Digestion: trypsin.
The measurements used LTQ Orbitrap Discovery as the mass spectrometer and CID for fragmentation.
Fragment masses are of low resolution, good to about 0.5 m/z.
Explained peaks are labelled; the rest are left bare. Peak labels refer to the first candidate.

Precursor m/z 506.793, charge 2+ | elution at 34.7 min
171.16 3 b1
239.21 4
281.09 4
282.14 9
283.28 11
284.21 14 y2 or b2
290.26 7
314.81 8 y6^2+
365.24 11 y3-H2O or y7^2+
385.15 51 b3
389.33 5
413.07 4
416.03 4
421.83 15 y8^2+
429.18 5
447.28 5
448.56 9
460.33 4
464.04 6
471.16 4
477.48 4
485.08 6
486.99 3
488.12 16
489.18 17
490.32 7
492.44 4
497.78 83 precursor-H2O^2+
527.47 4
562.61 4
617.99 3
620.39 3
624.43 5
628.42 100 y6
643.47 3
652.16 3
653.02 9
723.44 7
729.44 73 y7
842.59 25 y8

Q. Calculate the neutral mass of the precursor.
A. Neutral mass: 1011.571 Da; formula: (m/z − 1.00728) × 2.

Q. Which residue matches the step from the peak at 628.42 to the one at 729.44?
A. Gap: 101.02 | Match: threonine (T) | Residue mass: 101.05

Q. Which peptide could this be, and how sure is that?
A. (cam)-LLTSSAVHK
Est. probability: 90%
Other candidates: none in contention

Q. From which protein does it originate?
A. Ubiquitin carboxyl-terminal hydrolase 24 (Usp24, B1AY13), residues 184 to 192.